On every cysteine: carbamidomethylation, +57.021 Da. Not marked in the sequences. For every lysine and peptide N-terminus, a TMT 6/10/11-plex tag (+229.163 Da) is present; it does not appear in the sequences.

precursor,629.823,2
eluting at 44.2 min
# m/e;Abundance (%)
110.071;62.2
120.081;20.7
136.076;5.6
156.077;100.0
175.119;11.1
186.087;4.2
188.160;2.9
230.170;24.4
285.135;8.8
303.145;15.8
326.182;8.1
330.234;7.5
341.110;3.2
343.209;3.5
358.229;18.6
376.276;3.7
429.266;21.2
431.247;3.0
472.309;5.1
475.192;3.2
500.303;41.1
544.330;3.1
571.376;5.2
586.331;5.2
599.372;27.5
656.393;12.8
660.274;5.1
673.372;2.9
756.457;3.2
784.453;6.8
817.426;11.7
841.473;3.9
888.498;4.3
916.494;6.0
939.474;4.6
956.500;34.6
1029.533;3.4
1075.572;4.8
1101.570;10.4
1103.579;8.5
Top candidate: QAAVGQGDFH
Reliability: confident
Alternatives: none
PTMs: only the fixed ones; Chemical formula: C52[13C]4H84N15[15N]O17; Bonds covered: 9 of 9; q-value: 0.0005; Source protein: Protein SCO2 homolog, mitochondrial (SCO2, O43819); Residues: 96-105; Observed mass: 1257.631 Da; Residues the ladder does not order: none
Fragment matches: 156.077 = y(1) | 110.071 = Imm-H | 500.303 = b(3) | 956.500 = b(8) | 599.372 = b(4) | 230.170 = cleaved tag | 429.266 = b(2) | 120.081 = Imm-F | 358.229 = b(1) | 303.145 = y(2) | 656.393 = b(5) | 285.135 = y(2)-H2O | 330.234 = a(1) | 784.453 = b(6) | 571.376 = a(4) | 472.309 = a(3) | 660.274 = y(6) | 939.474 = b(8)-NH3 | 186.087 = internal-GQ | 841.473 = b(7) | 475.192 = y(4) | 756.457 = a(6)

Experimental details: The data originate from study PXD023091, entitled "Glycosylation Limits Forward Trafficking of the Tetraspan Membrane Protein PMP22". The sample comes from Homo sapiens. Recorded for this sample: strain: HEK293; material: cell lysate; treatment: anti-myc co-immunoprecipitation (PMP22 bait); extract: anti-myc immunoprecipitate; method: TMT 6-plex, MudPIT LC-MS/MS. Proteins were subjected to digestion with trypsin. Fragmentation by HCD.